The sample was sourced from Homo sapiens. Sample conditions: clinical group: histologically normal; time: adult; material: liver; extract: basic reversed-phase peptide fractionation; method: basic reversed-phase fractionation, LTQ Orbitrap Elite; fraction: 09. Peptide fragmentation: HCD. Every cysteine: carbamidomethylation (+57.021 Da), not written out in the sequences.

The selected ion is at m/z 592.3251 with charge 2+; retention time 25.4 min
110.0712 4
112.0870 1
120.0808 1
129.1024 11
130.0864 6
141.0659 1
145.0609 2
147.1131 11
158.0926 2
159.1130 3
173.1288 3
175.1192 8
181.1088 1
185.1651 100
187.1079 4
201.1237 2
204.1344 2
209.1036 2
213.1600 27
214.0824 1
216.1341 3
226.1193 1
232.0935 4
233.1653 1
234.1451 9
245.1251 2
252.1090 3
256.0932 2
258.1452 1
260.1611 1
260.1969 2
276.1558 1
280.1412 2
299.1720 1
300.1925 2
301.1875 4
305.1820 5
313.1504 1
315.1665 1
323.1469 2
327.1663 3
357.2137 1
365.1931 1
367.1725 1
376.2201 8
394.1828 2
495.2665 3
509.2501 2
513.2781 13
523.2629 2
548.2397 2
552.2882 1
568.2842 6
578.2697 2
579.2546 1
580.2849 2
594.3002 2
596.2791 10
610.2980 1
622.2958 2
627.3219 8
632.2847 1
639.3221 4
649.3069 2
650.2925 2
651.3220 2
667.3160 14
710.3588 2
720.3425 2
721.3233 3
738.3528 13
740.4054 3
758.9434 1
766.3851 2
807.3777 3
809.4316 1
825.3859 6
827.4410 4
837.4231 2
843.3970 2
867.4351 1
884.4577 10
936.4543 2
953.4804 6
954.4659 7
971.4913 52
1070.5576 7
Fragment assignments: {"y1 +K": 147.11, "y2 +S": 234.15, "y3 +A": 305.18, "y4 +A": 376.22, "y5 +H": 513.28, "y6 +N": 627.32, "y7 +L": 740.41, "y8 +S": 827.44, "y9 +G": 884.46, "y10 +S": 971.49, "y11 +V": 1070.56, "b2 +IV": 213.16, "b3 +S": 300.19, "b4 +G": 357.21, "y1-H2O": 129.10, "y1-NH3": 130.09, "y2-H2O": 216.13, "y5-H2O": 495.27, "y6-NH3": 610.30, "y8-H2O": 809.43, "y9-NH3": 867.44, "y10-H2O": 953.48, "y10-NH3": 954.47, "a2": 185.17, "internal-SG": 145.06, "internal-VS-CO": 159.11, "internal-SL-CO": 173.13, "internal-HA-CO": 181.11, "internal-VS": 187.11, "internal-SL": 201.12, "internal-HA": 209.10, "internal-SGS-H2O": 214.08, "internal-SGS": 232.09, "internal-NH": 252.11, "internal-GSL": 258.15, "internal-HAA": 280.14, "internal-SLN": 315.17, "internal-NHA": 323.15, "internal-LNH": 365.19, "internal-HAAS": 367.17, "internal-NHAA": 394.18, "imm H": 110.07}
Rank 1: IVSGSLNHAASK
Confidence in the match: near certain, 99%
Mods: none
Chemical formula: C50H86N16O17
Calculated mass: 1182.6357 Da
Source protein: Serine--tRNA ligase, cytoplasmic (SARS1, P49591)
Location: 364-375